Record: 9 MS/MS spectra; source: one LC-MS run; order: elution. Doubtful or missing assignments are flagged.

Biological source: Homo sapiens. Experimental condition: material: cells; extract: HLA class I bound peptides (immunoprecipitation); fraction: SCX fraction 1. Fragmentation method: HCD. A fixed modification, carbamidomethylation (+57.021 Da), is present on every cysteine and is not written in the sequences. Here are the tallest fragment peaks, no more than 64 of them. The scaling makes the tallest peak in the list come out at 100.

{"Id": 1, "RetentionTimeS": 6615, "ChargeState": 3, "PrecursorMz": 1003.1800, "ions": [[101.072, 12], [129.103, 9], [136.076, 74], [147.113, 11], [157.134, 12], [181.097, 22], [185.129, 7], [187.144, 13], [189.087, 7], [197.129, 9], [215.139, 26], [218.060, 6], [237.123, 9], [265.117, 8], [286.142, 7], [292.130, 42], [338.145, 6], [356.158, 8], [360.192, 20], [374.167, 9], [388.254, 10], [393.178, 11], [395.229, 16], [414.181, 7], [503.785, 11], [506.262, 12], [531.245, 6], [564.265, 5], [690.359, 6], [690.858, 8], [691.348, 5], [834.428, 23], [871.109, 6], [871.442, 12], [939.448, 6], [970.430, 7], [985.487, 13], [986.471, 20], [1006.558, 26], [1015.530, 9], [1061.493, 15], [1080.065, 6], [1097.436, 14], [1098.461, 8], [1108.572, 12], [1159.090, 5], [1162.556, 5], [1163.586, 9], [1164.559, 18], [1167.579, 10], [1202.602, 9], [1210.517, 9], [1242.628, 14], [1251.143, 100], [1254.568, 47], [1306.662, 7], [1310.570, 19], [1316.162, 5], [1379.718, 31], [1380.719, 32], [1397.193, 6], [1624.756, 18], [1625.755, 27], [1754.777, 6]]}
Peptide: ITYQPSTGEGNEQTTTIGGRQNSVVLQK isolated at M+1
Conf.: 0.90
Backbone bonds with an ion: 9 of 27
Measured neutral mass: 3006.518 Da (M+1 peak)
Ion assignments:
| m/z | ion |
|---|---|
| 147.11 | y1 |
| 388.25 | y3 |
| 1015.53 | y19^2+ |
| 1080.07 | y20^2+ |
| 1108.57 | y21^2+ |
| 1159.09 | y22^2+ |
| 1202.60 | y23^2+ |
| 1251.14 | y24^2+ |
| 215.14 | b2 |
| 506.26 | b4 |
| 690.36 | b6 |
| 129.10 | y1-H2O |
| 1242.63 | y24-NH3^2+ |
| 1306.66 | y25-NH3^2+ |
| 197.13 | b2-H2O |
| 360.19 | b3-H2O |
| 187.14 | a2 |
| 286.14 | int. PST |
| 393.18 | int. TYQ |
| 101.07 | imm. Q |
| 136.08 | imm. Y |

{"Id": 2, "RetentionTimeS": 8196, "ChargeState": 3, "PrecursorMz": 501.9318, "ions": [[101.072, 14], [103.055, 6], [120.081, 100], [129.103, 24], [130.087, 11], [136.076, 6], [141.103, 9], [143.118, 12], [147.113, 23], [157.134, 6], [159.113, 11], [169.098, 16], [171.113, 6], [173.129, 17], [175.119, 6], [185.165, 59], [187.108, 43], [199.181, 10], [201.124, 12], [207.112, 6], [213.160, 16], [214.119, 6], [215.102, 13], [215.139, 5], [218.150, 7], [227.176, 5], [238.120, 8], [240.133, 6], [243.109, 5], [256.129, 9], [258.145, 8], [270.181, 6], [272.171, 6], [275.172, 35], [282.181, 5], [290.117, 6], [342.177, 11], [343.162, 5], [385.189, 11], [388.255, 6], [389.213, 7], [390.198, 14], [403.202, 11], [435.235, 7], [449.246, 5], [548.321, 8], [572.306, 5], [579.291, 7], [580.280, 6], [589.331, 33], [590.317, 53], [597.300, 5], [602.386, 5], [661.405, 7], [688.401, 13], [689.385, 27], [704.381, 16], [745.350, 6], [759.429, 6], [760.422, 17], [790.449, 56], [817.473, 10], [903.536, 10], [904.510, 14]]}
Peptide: VNQPASFAVSLN[Deamidated]GAK
Conf.: 0.99
Backbone bonds with an ion: 10 of 14
Measured neutral mass: 1502.774 Da
Ion assignments:
| m/z | ion |
|---|---|
| 147.11 | y1 |
| 218.15 | y2 |
| 275.17 | y3 |
| 390.20 | y4 |
| 590.32 | y6 |
| 689.39 | y7 |
| 760.42 | y8 |
| 214.12 | b2 |
| 342.18 | b3 |
| 597.30 | b6 |
| 129.10 | y1-H2O |
| 130.09 | y1-NH3 |
| 201.12 | y2-NH3 |
| 258.15 | y3-NH3 |
| 572.31 | y6-H2O |
| 579.29 | b6-H2O |
| 238.12 | int. PAS-H2O |
| 256.13 | int. PAS |
| 403.20 | int. PASF |
| 101.07 | imm. Q |
| 120.08 | imm. F |

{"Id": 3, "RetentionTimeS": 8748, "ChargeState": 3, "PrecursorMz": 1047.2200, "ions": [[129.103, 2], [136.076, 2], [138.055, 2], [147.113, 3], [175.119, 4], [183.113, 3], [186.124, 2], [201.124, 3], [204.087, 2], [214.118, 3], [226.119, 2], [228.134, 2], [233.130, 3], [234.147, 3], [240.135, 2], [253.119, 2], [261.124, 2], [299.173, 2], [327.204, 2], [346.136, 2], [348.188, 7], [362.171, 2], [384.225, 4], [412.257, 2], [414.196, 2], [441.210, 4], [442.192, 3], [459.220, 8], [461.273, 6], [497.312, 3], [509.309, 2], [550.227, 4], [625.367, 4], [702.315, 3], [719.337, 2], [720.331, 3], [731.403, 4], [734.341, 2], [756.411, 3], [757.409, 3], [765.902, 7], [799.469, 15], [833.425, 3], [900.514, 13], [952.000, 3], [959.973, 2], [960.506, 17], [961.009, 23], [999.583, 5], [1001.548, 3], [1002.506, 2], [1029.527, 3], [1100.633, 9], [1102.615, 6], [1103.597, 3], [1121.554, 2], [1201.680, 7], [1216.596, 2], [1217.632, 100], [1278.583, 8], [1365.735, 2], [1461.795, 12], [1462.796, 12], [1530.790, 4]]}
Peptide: [Carbamyl]-QRIAESNHIKLSGSNPYTTVTPQIINSK
Conf.: 0.90
Backbone bonds with an ion: 11 of 27
Measured neutral mass: 3138.638 Da
Ion assignments:
| m/z | ion |
|---|---|
| 147.11 | y1 |
| 234.15 | y2 |
| 348.19 | y3 |
| 461.27 | y4 |
| 799.47 | y7 |
| 900.51 | y8 |
| 999.58 | y9 |
| 1100.63 | y10 |
| 1201.68 | y11 |
| 1461.80 | y13 |
| 731.40 | y13^2+ |
| 960.51 | y18^2+ |
| 129.10 | y1-H2O |
| 952.00 | y18-NH3^2+ |
| 346.14 | int. SGSN |
| 362.17 | int. PYT |
| 136.08 | imm. Y |
| 961.01 | y18^2+ M+1 |
| 1462.80 | y13 M+1 |

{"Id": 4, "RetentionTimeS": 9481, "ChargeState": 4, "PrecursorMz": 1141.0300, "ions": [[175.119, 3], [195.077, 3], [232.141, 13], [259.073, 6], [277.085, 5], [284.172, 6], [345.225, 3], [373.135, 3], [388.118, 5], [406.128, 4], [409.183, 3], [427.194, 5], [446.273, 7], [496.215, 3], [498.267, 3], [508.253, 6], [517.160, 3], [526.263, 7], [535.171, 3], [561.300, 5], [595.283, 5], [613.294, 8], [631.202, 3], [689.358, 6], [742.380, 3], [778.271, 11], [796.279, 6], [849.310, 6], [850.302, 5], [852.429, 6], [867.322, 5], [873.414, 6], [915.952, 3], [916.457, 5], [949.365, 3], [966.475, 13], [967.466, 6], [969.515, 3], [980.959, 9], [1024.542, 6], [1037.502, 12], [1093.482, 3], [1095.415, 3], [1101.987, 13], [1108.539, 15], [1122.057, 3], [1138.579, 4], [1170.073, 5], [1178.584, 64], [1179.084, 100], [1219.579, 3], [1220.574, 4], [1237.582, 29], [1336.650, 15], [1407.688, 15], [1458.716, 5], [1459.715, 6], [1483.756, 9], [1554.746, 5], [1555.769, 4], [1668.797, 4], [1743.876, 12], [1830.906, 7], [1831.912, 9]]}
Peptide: [Carbamyl]-LTCEVDALKGTNESLERQMREMEENFAVEAANYQDTIGR
Conf.: 0.90
Backbone bonds with an ion: 14 of 38
Measured neutral mass: 4560.091 Da
Ion assignments:
| m/z | ion |
|---|---|
| 175.12 | y1 |
| 232.14 | y2 |
| 345.23 | y3 |
| 446.27 | y4 |
| 561.30 | y5 |
| 689.36 | y6 |
| 852.43 | y7 |
| 1037.50 | y9 |
| 1108.54 | y10 |
| 1237.58 | y11 |
| 1336.65 | y12 |
| 1407.69 | y13 |
| 1554.75 | y14 |
| 1668.80 | y15 |
| 1219.58 | y11-H2O |
| 373.14 | int. EEN |
| 1220.57 | y11-H2O M+1 |

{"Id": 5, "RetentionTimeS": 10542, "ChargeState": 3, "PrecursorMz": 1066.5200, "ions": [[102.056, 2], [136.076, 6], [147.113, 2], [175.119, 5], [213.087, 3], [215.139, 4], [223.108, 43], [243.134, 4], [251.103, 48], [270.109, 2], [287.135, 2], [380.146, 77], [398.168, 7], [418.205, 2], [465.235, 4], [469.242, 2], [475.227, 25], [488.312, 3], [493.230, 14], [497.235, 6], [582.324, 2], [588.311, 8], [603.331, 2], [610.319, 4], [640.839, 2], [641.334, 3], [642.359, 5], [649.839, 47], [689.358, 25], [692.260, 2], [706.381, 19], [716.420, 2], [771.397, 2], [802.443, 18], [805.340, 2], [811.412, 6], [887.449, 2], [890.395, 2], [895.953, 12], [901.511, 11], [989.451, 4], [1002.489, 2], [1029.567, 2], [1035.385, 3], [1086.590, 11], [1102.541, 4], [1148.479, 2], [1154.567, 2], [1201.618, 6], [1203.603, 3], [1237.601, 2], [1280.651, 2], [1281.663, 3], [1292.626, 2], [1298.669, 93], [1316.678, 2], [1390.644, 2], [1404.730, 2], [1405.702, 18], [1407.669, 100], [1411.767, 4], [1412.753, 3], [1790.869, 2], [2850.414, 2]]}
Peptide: NEMATAASSSSLEKSYELPDGQVITIGNER
Conf.: 0.90
Backbone bonds with an ion: 13 of 29
Measured neutral mass: 3196.538 Da
Ion assignments:
| m/z | ion |
|---|---|
| 175.12 | y1 |
| 418.21 | y3 |
| 475.23 | y4 |
| 588.31 | y5 |
| 689.36 | y6 |
| 802.44 | y7 |
| 901.51 | y8 |
| 1029.57 | y9 |
| 1086.59 | y10 |
| 1201.62 | y11 |
| 1298.67 | y12 |
| 649.84 | y12^2+ |
| 1411.77 | y13 |
| 706.38 | y13^2+ |
| 895.95 | y16^2+ |
| 287.14 | y2-NH3 |
| 1280.65 | y12-H2O |
| 640.84 | y12-H2O^2+ |
| 213.09 | int. PD |
| 215.14 | int. IT |
| 223.11 | int. SY-CO |
| 243.13 | int. LE |
| 251.10 | int. SY |
| 270.11 | int. PDG |
| 380.15 | int. SYE |
| 398.17 | int. PDGQ |
| 493.23 | int. SYEL |
| 497.24 | int. PDGQV |
| 610.32 | int. PDGQVI |
| 102.06 | imm. E |
| 136.08 | imm. Y |
| 1281.66 | y12-H2O M+1 |

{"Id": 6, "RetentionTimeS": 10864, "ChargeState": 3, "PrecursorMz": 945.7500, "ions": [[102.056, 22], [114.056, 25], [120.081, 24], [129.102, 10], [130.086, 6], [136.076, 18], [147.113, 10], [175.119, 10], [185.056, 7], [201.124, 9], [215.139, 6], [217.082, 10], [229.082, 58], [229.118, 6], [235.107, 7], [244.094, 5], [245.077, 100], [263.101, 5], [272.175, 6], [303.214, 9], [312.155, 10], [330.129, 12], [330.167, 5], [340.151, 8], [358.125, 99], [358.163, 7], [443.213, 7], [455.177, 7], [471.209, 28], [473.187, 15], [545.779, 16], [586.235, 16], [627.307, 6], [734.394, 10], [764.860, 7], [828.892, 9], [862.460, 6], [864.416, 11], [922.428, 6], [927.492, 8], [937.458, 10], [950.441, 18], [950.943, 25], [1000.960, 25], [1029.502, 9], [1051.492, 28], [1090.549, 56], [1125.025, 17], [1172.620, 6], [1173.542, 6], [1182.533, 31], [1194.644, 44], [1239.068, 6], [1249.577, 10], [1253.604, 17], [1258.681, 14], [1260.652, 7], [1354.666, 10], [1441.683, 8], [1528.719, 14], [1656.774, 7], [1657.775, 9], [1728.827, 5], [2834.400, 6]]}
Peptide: [Carbamyl]-ADEIDFTTGDAGASSTYPMQCSALRK
Conf.: 0.90
Backbone bonds with an ion: 17 of 25
Measured neutral mass: 2834.228 Da
Ion assignments:
| m/z | ion |
|---|---|
| 147.11 | y1 |
| 303.21 | y2 |
| 734.39 | y6 |
| 862.46 | y7 |
| 1090.55 | y9 |
| 545.78 | y9^2+ |
| 1253.60 | y10 |
| 627.31 | y10^2+ |
| 1354.67 | y11 |
| 1441.68 | y12 |
| 1528.72 | y13 |
| 764.86 | y13^2+ |
| 1656.77 | y15 |
| 828.89 | y15^2+ |
| 864.42 | y16^2+ |
| 950.44 | y18^2+ |
| 1000.96 | y19^2+ |
| 1051.49 | y20^2+ |
| 1125.03 | y21^2+ |
| 1182.53 | y22^2+ |
| 1239.07 | y23^2+ |
| 129.10 | y1-H2O |
| 130.09 | y1-NH3 |
| 1173.54 | y22-H2O^2+ |
| 244.09 | int. GDA |
| 340.15 | int. DEI-H2O |
| 358.16 | int. DEI |
| 473.19 | int. DEID |
| 102.06 | imm. E |
| 120.08 | imm. F |
| 136.08 | imm. Y |
| 950.94 | y18^2+ M+1 |
| 1657.78 | y15 M+1 |

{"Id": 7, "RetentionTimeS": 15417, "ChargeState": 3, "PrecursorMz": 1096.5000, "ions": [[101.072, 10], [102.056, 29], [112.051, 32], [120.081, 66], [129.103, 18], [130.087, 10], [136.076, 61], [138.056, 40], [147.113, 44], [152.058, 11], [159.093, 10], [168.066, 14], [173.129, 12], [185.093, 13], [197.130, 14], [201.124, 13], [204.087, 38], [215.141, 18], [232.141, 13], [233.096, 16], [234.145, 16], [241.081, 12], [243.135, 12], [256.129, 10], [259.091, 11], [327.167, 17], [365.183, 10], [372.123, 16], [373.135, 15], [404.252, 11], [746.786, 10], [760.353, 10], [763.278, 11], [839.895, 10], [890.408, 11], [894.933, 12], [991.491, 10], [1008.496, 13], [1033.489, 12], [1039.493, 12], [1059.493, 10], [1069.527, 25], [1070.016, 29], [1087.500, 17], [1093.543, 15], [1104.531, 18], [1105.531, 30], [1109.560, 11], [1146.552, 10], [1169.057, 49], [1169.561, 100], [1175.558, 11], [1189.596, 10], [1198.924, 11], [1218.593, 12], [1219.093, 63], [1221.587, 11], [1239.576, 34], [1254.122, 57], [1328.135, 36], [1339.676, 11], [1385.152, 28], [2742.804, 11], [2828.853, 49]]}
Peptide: EMEEN[Deamidated]FAVEAANYQDTIGRLQDEIQNMK
Conf.: 0.30
Not ruled out: EMEENFAVEAANYQDTIGRLQDEIQN[Deamidated]MK (0.10); EMEENFAVEAAN[Deamidated]YQDTIGRLQDEIQNMK (0.10); EMEENFAVEAANYQDTIGRLQDEIQ[Deamidated]NMK (0.10); something unlisted (0.40)
These differ only in where the modification sits.
Measured neutral mass: 3286.478 Da
Ion assignments for the leading candidate:
| m/z | ion |
|---|---|
| 147.11 | y1 |
| 894.93 | y15^2+ |
| 1033.49 | y17^2+ |
| 1104.53 | y19^2+ |
| 1169.06 | y20^2+ |
| 1218.59 | y21^2+ |
| 1254.12 | y22^2+ |
| 1385.15 | y24^2+ |
| 129.10 | y1-H2O |
| 130.09 | y1-NH3 |
| 372.12 | b3-H2O |
| 102.06 | a1 |
| 233.10 | a2 |
| 373.14 | int. QDE |
| 101.07 | imm. Q |
| 120.08 | imm. F |
| 136.08 | imm. Y |
| 1169.56 | y20^2+ M+1 |

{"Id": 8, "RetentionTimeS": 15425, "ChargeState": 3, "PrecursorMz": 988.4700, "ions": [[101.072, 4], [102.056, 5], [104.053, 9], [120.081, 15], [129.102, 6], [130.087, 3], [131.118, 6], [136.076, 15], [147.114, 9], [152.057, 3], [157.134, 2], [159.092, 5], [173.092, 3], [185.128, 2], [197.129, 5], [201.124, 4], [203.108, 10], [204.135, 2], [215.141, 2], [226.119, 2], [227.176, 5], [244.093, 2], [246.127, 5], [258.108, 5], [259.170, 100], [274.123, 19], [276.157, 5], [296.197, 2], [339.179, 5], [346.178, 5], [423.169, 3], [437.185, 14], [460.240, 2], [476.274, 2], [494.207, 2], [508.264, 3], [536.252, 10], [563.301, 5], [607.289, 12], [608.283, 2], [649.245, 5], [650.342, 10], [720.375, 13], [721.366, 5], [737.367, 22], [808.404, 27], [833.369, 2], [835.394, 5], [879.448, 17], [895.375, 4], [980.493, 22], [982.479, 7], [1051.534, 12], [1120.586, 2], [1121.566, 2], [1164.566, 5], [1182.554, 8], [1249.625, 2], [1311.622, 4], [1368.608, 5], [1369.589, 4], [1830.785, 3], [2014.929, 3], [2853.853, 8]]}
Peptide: [Acetyl]-KEKLCYVALDFENEMATAASSSSLEK
Conf.: 0.90
Backbone bonds with an ion: 12 of 25
Measured neutral mass: 2962.388 Da
Ion assignments:
| m/z | ion |
|---|---|
| 147.11 | y1 |
| 276.16 | y2 |
| 476.27 | y4 |
| 563.30 | y5 |
| 650.34 | y6 |
| 737.37 | y7 |
| 808.40 | y8 |
| 879.45 | y9 |
| 980.49 | y10 |
| 1051.53 | y11 |
| 1182.55 | y12 |
| 1311.62 | y13 |
| 129.10 | y1-H2O |
| 130.09 | y1-NH3 |
| 1164.57 | y12-H2O |
| 982.48 | precursor-H2O^3+ |
| 423.17 | int. CYV |
| 437.19 | int. LCY |
| 494.21 | int. CYVA |
| 102.06 | imm. E |
| 104.05 | imm. M |
| 120.08 | imm. F |
| 136.08 | imm. Y |

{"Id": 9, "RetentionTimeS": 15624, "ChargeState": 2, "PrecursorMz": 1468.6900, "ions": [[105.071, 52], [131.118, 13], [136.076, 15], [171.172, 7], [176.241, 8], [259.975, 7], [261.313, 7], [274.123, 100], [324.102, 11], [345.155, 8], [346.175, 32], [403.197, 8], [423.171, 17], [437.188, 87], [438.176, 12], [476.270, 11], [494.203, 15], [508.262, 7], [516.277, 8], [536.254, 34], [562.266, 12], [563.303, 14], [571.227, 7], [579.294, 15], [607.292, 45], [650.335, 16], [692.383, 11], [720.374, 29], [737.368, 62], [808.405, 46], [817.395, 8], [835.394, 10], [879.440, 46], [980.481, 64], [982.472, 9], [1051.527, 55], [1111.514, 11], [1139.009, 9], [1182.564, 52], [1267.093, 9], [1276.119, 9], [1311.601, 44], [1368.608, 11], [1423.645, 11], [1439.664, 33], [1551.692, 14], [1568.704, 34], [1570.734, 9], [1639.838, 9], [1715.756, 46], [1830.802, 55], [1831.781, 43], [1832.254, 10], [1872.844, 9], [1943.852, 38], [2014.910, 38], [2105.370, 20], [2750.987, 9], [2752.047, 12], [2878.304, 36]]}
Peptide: KEKLCYVALDFEQEMATAASSSSLEK isolated at M+1
Conf.: 0.90
Backbone bonds with an ion: 16 of 25
Measured neutral mass: 2935.365 Da (M+1 peak)
Ion assignments:
| m/z | ion |
|---|---|
| 476.27 | y4 |
| 563.30 | y5 |
| 650.34 | y6 |
| 737.37 | y7 |
| 808.41 | y8 |
| 879.44 | y9 |
| 980.48 | y10 |
| 1051.53 | y11 |
| 1182.56 | y12 |
| 1311.60 | y13 |
| 1439.66 | y14 |
| 1568.70 | y15 |
| 1715.76 | y16 |
| 1830.80 | y17 |
| 1943.85 | y18 |
| 2014.91 | y19 |
| 1551.69 | y15-NH3 |
| 1267.09 | y23-NH3^2+ |
| 274.12 | int. LC |
| 324.10 | int. CY |
| 423.17 | int. CYV |
| 437.19 | int. LCY |
| 494.20 | int. CYVA |
| 536.25 | int. LCYV |
| 136.08 | imm. Y |